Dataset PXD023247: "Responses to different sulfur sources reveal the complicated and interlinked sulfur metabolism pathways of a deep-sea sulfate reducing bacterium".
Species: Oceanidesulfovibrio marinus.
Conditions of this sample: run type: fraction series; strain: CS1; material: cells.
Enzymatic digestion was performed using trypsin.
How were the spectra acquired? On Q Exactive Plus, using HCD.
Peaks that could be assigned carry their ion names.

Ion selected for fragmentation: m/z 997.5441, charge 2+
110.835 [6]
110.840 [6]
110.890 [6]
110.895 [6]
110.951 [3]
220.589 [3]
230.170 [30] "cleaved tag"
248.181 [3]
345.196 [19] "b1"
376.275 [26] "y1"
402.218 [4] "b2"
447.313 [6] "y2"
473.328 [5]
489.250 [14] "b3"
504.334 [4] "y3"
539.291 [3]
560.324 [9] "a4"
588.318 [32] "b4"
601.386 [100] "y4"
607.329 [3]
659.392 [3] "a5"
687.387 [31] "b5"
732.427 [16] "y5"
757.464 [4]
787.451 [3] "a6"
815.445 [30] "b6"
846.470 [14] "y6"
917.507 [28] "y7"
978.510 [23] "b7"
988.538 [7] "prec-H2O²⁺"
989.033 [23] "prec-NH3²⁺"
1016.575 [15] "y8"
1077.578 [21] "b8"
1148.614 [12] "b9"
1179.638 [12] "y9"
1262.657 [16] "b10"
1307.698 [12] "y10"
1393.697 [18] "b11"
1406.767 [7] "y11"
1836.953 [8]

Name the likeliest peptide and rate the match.
(tmt)-DGSVVQYVANMPGAK(tmt) (confidence 0.99)

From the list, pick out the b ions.
b1, b2, b3, b4, b5, b6, b7, b8, b9, b10 and b11.

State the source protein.
ABC transporter substrate-binding protein (E8L03_18660, A0ABX6NM77), residues 101 to 115 (shared; other genes: 2).

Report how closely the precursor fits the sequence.
theoretical_mz=997.5427; error=+1.4 ppm.

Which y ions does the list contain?
y1, y2, y3, y4, y5, y6, y7, y8, y9, y10 and y11.